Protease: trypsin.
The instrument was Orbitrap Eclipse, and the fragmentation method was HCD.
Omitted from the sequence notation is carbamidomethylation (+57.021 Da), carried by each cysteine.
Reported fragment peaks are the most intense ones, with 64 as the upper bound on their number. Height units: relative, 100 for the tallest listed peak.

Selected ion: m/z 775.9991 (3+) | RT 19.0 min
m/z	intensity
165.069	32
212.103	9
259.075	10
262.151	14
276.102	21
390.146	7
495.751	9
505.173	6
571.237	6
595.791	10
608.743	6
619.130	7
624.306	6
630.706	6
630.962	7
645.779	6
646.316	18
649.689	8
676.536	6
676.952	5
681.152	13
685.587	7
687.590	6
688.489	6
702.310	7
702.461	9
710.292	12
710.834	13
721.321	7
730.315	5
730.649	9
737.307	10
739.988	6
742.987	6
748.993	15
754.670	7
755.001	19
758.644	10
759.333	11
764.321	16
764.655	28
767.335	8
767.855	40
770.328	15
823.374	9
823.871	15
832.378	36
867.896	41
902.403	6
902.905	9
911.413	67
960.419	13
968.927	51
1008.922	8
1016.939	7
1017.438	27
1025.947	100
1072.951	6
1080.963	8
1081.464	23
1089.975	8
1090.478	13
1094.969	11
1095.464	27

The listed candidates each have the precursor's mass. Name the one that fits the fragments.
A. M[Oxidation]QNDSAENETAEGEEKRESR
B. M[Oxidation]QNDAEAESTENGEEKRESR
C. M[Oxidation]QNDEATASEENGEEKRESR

M[Oxidation]QNDSAENETAEGEEKRESR, option A. Ion types: b and y; matched: 15 for A, 9 for B and 9 for C.

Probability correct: 0.99
Explained peaks: 212.103 b2-64 | 259.075 b2-17 | 262.151 y2 | 276.102 b2 | 390.146 b3 | 495.751 y8(2+) | 505.173 b4 | 595.791 y10(2+) | 646.316 y11(2+) | 710.834 y12(2+) | 754.670 prec-64(3+) | 755.001 prec-64(3+) iso1 | 767.855 y13(2+) | 770.328 prec-17(3+) | 823.374 y14-18(2+) | 823.871 y14-17(2+) | 832.378 y14(2+) | 867.896 y15(2+) | 902.403 y16-18(2+) | 902.905 y16-17(2+) | 911.413 y16(2+) | 960.419 y17-17(2+) | 968.927 y17(2+) | 1016.939 y18-18(2+) | 1017.438 y18-17(2+) | 1025.947 y18(2+) | 1080.963 y19-18(2+) | 1081.464 y19-17(2+) | 1089.975 y19(2+) | 1090.478 y19(2+) iso1